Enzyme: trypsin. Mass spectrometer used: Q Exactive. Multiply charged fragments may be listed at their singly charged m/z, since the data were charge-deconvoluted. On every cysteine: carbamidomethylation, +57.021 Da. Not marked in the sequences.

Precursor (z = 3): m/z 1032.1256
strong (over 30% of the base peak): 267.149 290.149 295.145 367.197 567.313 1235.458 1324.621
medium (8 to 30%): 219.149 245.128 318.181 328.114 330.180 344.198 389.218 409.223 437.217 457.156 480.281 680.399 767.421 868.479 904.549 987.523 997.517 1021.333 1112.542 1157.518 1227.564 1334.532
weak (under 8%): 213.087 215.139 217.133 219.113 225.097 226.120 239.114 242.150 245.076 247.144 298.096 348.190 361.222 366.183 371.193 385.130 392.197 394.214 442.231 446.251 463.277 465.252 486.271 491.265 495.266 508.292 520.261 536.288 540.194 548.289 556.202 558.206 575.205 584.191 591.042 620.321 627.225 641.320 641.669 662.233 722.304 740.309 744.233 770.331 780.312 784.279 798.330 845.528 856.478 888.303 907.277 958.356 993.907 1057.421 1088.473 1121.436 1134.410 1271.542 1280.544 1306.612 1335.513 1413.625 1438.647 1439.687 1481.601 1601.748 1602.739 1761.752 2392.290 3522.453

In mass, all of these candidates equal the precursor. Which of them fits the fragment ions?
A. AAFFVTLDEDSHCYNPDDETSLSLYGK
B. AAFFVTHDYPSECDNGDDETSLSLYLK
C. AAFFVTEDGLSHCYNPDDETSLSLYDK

The answer is A.

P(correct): 0.99
Peak assignments: 367.197 y3 +YGK, 480.281 y4 +L, 567.313 y5 +S, 680.399 y6 +L, 767.421 y7 +S, 868.479 y8 +T, 997.517 y9 +E, 1112.542 y10 +D, 1227.564 y11 +D, 1324.621 y12 +P, 1438.647 y13 +N, 1601.748 y14 +Y, 1761.752 y15 +C, 290.149 b3 +AAF, 437.217 b4 +F, 536.288 b5 +V, 1306.612 y12-H2O, 1271.542 y22-NH3^2, 409.223 a4, 508.292 a5, 213.087 int. PD, 215.139 int. TL, 219.113 int. AF, 219.149 int. FV-CO, 225.097 int. SH, 245.076 int. DE, 247.144 int. FV, 267.149 int. FF-CO, 295.145 int. FF, 298.096 int. HC, 328.114 int. PDD, 330.180 int. FVT-H2O, 348.190 int. FVT, 366.183 int. AFF, 385.130 int. SHC, 394.214 int. FFV, 457.156 int. PDDE, 465.252 int. AFFV, 558.206 int. PDDET, 575.205 int. HCYN, 1602.739 y14 13C